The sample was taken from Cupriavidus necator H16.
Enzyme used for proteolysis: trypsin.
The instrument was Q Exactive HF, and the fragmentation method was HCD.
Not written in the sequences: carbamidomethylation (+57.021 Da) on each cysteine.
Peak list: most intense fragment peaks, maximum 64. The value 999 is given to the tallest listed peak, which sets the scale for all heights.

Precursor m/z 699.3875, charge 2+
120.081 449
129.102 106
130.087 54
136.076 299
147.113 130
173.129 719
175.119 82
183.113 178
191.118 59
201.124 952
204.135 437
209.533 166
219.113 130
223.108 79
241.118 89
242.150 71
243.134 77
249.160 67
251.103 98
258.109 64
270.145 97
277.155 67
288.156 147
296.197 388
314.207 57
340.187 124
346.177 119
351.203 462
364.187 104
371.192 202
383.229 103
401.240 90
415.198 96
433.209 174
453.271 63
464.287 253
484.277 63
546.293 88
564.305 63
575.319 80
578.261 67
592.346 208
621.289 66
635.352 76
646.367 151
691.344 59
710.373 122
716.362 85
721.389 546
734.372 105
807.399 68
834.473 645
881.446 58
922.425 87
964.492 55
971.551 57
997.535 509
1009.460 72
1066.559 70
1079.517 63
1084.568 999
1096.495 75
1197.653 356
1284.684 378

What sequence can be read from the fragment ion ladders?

With a charge of 2+, the precursor at m/z 699.3875 amounts to 1396.760 Da as a neutral molecule.

y series, read from the C-terminus, beginning at water plus a proton (19.018):
y1 147.113: +128.095 = K
y2 204.135: +57.022 = G
y3 351.203: +147.068 = F
y4 464.287: +113.084 = L/I
y5 592.346: +128.059 = Q
y6 721.389: +129.043 = E
y7 834.473: +113.084 = L/I
y8 997.535: +163.062 = Y
y9 1084.568: +87.033 = S
y10 1197.653: +113.085 = L/I
y11 1284.684: +87.031 = S
MH+ exceeds the last y ion by 113.08, corresponding to L/I

Starting from a proton (1.007), the b series reads from the N-terminus:
b2 201.124: +200.117 = a gap that could be L/I + S, or T + V
b3 314.207: +113.083 = L/I
b4 401.240: +87.033 = S
b5 564.305: +163.065 = Y

ISLSYLEQLFGK matches; calculated mass 1396.760 Da. The steps do not tell L from I, so the letters chosen there are not shown by the ladders.

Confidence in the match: 99%
Fragment annotation:
- 120.081: Imm-F
- 129.102: y1-H2O
- 130.087: y1-NH3
- 136.076: Imm-Y
- 147.113: y1
- 173.129: a2
- 183.113: b2-H2O
- 201.124: b2
- 204.135: y2
- 223.108: internal SY-CO
- 242.150: internal QL
- 243.134: internal LE
- 249.160: internal YL-CO
- 251.103: internal SY
- 258.109: internal EQ
- 270.145: internal SLS-H2O
- 277.155: internal YL
- 288.156: internal SLS
- 296.197: b3-H2O
- 314.207: b3
- 346.177: internal LSY-H2O
- 351.203: y3
- 364.187: internal LSY
- 371.192: internal LEQ
- 383.229: b4-H2O
- 401.240: b4
- 464.287: y4
- 484.277: internal LEQL
- 546.293: b5-H2O
- 564.305: b5
- 575.319: y5-NH3
- 592.346: y5
- 721.389: y6
- 834.473: y7
- 997.535: y8
- 1066.559: y9-H2O
- 1084.568: y9
- 1197.653: y10
- 1284.684: y11